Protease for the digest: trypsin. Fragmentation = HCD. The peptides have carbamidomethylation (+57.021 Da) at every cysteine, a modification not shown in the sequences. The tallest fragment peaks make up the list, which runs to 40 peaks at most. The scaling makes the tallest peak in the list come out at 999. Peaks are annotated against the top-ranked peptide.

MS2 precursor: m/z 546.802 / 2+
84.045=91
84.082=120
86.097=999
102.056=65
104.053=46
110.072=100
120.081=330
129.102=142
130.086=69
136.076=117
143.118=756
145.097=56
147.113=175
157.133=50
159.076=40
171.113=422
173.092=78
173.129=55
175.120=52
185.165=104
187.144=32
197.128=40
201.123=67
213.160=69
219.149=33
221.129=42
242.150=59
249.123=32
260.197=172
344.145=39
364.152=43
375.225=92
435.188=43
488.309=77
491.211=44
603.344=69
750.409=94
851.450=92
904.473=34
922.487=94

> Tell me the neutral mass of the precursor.
From (m/z − 1.00728) × 2 we get 1091.589 Da.

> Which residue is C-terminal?
K = lysine.

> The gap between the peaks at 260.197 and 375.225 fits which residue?
Here the gap is 115.028, a match for aspartate (D) with its residue mass of 115.027.

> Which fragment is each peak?
147.11 y1 | 260.20 y2 | 375.23 y3 | 488.31 y4 | 750.41 y6 | 851.45 y7 | 922.49 y8 | 171.11 b2 | 242.15 b3 | 129.10 y1-18 | 130.09 y1-17 | 904.47 y8-18 | 143.12 a2 | 145.10 int(AT-28) | 173.09 int(AT) | 221.13 int(TF-28) | 249.12 int(TF) | 344.15 int(DID) | 364.15 int(TFD) | 435.19 int(ATFD) | 491.21 int(FDID) | 84.08 imm(K-17) | 86.10 imm(L/I) | 120.08 imm(F)

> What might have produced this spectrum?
{"GLATFDIDLK": "99%"}